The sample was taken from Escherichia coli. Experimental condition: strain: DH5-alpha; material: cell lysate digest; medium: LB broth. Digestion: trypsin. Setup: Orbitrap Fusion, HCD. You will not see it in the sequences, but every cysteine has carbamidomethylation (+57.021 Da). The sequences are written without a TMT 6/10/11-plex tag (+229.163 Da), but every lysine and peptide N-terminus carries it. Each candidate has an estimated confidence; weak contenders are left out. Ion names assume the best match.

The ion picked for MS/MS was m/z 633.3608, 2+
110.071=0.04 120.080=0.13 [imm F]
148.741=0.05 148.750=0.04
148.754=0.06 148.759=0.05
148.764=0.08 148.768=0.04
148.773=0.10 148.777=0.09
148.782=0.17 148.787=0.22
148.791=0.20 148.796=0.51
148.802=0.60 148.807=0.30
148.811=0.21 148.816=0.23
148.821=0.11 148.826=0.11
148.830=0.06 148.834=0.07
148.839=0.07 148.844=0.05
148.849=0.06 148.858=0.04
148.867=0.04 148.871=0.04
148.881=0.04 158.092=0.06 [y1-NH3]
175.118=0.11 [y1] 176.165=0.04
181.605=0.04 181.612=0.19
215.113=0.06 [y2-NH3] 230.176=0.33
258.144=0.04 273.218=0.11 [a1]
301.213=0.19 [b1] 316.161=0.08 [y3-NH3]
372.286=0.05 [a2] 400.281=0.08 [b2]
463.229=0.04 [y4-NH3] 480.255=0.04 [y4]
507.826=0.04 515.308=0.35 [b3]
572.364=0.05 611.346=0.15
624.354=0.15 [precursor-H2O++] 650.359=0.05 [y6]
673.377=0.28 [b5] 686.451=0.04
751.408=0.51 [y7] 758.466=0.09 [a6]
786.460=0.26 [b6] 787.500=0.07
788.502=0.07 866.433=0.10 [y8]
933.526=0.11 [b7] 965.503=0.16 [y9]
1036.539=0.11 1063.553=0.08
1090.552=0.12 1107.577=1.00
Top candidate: AVDTGIFTGR
Certainty: 0.99
Elemental formula: C53[13C]4H93N14[15N]O17; Calculated monoisotopic mass: 1264.6978 Da; Taxon: Escherichia coli; Precursor neutral mass: 1264.707 Da; Stretches of unproven order: T8-G9